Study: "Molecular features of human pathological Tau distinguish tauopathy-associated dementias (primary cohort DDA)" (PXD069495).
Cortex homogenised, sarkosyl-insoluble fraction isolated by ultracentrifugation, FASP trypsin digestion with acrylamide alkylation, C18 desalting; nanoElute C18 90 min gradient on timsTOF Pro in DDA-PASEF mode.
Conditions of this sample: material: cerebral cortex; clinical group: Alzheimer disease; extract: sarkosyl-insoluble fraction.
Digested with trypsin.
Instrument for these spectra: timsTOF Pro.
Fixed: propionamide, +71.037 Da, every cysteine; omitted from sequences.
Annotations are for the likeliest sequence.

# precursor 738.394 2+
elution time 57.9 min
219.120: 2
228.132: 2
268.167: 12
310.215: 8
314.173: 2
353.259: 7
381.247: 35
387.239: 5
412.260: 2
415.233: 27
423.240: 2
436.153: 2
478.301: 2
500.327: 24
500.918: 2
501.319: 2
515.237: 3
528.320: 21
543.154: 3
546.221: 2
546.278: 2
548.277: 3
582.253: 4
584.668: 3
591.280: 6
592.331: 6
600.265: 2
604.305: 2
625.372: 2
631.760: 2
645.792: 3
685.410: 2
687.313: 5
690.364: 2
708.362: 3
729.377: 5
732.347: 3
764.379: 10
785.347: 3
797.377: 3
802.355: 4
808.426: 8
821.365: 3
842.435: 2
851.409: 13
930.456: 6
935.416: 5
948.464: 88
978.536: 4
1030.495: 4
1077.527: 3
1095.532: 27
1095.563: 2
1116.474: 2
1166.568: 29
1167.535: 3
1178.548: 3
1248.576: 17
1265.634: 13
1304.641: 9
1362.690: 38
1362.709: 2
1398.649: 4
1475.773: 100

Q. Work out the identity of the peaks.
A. 592.331: y6, 764.379: y8 +GD, 851.409: y9 +S, 948.464: y10 +P, 1095.532: y11 +F, 1166.568: y12 +A, 1265.634: y13 +V, 1362.690: y14 +P, 310.215: b3 +IPV, 381.247: b4 +A, 528.320: b5 +F, 625.372: b6 +P, 930.456: y10-H2O, 1077.527: y11-H2O, 500.327: a5, 1475.773: p, 268.167: int. PVA, 415.233: int. PVAF

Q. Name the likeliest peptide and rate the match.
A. IPVAFPSGDASSLSK
Reliability: firm, 99%

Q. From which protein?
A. DmX-like protein 2 (DMXL2, Q8TDJ6), residues 546 to 560.

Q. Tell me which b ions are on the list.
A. b3, b4, b5 and b6.